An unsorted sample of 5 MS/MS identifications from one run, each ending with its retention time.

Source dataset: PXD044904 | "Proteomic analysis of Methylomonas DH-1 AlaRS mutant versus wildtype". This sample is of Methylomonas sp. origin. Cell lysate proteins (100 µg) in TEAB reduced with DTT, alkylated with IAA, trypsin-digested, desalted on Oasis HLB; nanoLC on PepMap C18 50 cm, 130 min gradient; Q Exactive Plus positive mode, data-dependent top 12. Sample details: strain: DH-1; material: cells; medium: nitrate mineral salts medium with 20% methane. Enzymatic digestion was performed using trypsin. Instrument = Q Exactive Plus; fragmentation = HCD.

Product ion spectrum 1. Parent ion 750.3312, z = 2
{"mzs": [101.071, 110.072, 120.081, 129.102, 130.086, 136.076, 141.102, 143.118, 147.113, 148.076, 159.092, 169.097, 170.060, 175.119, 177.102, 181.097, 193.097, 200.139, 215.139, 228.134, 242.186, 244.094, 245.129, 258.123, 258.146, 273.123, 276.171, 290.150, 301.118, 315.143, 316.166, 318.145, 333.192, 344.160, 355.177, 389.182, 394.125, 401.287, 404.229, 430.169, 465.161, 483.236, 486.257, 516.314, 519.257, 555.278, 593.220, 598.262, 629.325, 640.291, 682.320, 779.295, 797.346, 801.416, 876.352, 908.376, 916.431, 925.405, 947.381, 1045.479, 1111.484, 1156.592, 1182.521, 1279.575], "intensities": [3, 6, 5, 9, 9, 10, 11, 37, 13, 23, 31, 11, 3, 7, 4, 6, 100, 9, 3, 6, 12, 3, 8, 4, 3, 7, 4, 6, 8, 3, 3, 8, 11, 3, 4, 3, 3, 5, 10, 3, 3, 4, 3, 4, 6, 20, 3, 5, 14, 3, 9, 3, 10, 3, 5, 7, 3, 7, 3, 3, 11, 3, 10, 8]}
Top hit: [Carbamidomethyl]-YPAWQDYDAWK (prob. 85%)
Peak labels: 101.071 = Q immonium; 129.102 = y1-H2O; 130.086 = y1-NH3; 136.076 = Y immonium; 141.102 = PA-CO internal; 147.113 = y1; 159.092 = W immonium; 169.097 = PA internal; 193.097 = a1; 244.094 = QD internal; 258.123 = AW internal; 290.150 = a2; 315.143 = WQ internal; 316.166 = y2-NH3; 318.145 = b2; 333.192 = y2; 355.177 = PAW internal; 389.182 = b3; 394.125 = DYD internal; 404.229 = y3; 430.169 = WQD internal; 465.161 = DYDA internal; 483.236 = PAWQ internal; 519.257 = y4; 598.262 = PAWQD internal; 640.291 = y10 2+; 682.320 = y5; 797.346 = y6; 908.376 = y7-NH3; 925.405 = y7; 1111.484 = y8; 1182.521 = y9; 1279.575 = y10
Elution time: 34.6 minutes

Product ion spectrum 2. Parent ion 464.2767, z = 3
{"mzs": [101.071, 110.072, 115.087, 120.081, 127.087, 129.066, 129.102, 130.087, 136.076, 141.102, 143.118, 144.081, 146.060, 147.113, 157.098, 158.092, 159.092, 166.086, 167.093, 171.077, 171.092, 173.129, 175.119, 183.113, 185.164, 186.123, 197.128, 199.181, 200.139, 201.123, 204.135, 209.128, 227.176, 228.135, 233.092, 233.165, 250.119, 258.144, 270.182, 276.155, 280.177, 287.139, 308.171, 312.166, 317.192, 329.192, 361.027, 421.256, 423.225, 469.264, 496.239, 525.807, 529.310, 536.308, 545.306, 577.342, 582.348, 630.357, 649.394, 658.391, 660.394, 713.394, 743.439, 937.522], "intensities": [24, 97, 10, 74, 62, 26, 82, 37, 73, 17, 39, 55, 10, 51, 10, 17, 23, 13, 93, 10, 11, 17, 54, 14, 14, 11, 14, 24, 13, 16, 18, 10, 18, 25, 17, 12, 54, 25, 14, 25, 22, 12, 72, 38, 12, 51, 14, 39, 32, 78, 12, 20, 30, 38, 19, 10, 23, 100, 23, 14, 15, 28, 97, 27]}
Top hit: AGVLLH[Carbamidomethyl]ITSLPGR (prob. 90%)
Peak labels: 101.071 = a2; 110.072 = H immonium; 129.066 = b2; 158.092 = y1-NH3; 175.119 = y1; 200.139 = a3; 228.135 = b3; 270.182 = GVL internal; 312.166 = y3-NH3; 329.192 = y3; 421.256 = LLH[Carbamidomethyl] internal; 469.264 = y8 2+; 525.807 = y9 2+; 529.310 = y5; 582.348 = y10 2+; 630.357 = y6; 660.394 = y12 2+; 743.439 = y7; 937.522 = y8
Elution time: 28.3 minutes

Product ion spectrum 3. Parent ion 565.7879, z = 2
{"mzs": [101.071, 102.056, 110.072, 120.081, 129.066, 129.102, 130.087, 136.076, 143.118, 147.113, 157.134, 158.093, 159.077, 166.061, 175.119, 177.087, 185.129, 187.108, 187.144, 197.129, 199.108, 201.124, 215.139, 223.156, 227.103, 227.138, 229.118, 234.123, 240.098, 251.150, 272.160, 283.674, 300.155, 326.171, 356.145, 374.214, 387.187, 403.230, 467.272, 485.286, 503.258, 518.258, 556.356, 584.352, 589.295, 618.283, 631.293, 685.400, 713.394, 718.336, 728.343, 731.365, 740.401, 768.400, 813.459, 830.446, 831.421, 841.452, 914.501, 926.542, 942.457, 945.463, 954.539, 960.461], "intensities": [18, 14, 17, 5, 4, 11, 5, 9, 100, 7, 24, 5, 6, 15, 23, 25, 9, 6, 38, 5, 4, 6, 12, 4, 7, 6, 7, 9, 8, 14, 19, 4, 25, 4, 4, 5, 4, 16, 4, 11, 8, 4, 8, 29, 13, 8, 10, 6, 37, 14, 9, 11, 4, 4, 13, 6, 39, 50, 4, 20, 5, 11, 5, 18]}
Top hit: [Carbamidomethyl]-IELEADVER (prob. 85%)
Peak labels: 102.056 = E immonium; 143.118 = a1; 158.093 = y1-NH3; 175.119 = y1; 272.160 = a2; 300.155 = b2; 403.230 = y3; 518.258 = y4; 589.295 = y5; 718.336 = y6; 728.343 = b6; 831.421 = y7; 942.457 = y8-H2O; 960.461 = y8
Elution time: 23.0 minutes

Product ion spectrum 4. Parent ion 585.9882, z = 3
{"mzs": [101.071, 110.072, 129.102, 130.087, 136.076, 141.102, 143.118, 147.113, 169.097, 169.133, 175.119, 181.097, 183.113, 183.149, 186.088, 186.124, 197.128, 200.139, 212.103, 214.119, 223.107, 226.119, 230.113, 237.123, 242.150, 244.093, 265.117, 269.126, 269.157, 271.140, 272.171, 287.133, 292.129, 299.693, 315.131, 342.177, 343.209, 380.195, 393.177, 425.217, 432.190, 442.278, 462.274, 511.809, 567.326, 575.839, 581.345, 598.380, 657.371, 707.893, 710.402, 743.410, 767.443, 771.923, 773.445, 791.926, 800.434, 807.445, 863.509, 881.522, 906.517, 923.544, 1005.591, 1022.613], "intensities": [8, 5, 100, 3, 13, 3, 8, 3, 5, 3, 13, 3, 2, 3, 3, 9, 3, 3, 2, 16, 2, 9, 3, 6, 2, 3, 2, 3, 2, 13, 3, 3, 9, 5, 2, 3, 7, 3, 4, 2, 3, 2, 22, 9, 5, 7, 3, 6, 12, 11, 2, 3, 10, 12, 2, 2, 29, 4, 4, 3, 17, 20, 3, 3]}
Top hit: [Carbamidomethyl]-VGGATYQVPVEVRPAR (prob. 85%)
Peak labels: 101.071 = Q immonium; 129.102 = a1; 136.076 = Y immonium; 141.102 = PA-CO internal; 169.097 = PA internal; 169.133 = VP-CO internal; 175.119 = y1; 186.088 = GGA internal; 186.124 = a2; 197.128 = VP internal; 212.103 = GAT-H2O internal; 214.119 = b2; 230.113 = GAT internal; 237.123 = TY-CO internal; 265.117 = TY internal; 271.140 = b3; 287.133 = GGAT internal; 292.129 = YQ internal; 299.693 = y5 2+; 342.177 = b4; 343.209 = y3; 393.177 = TYQ internal; 425.217 = b5-H2O; 462.274 = y8 2+; 511.809 = y9 2+; 567.326 = y10-NH3 2+; 575.839 = y10 2+; 598.380 = y5; 657.371 = y11 2+; 707.893 = y12 2+; 743.410 = y13 2+; 771.923 = y14 2+; 791.926 = y15-NH3 2+; 800.434 = y15 2+; 906.517 = y8-NH3; 923.544 = y8; 1005.591 = y9-NH3; 1022.613 = y9
Elution time: 22.0 minutes

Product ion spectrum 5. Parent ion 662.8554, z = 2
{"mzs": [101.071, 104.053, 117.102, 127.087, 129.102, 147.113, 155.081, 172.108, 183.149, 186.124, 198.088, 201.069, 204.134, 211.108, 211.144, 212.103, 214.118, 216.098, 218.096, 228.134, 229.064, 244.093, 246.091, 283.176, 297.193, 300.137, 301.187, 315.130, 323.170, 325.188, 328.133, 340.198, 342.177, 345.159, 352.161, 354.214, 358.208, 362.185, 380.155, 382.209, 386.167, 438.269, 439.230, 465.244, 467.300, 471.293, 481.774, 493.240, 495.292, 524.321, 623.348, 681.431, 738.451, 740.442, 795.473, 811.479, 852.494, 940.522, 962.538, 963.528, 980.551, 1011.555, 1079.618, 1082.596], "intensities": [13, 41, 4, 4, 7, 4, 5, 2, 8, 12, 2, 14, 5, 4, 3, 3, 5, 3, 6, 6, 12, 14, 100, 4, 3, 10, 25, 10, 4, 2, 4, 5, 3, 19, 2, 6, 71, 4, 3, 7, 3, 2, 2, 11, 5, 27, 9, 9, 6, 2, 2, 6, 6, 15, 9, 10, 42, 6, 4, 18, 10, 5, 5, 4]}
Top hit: MNVQGGGPIIGPGK (prob. 99%)
Peak labels: 101.071 = Q immonium; 104.053 = M immonium; 127.087 = GP-CO internal; 129.102 = y1-H2O; 147.113 = y1; 155.081 = GP internal; 183.149 = PI-CO internal; 186.124 = y2-H2O; 204.134 = y2; 211.144 = PI internal; 212.103 = GGP internal; 214.118 = NV internal; 218.096 = a2; 228.134 = VQ internal; 229.064 = b2-NH3; 246.091 = b2; 283.176 = y3-H2O; 301.187 = y3; 325.188 = GGPI internal; 328.133 = b3-NH3; 340.198 = y4-H2O; 342.177 = NVQ internal; 345.159 = b3; 358.208 = y4; 471.293 = y5; 681.431 = y7; 738.451 = y8; 795.473 = y9; 852.494 = y10; 963.528 = y11-NH3; 980.551 = y11; 1079.618 = y12
Elution time: 22.0 minutes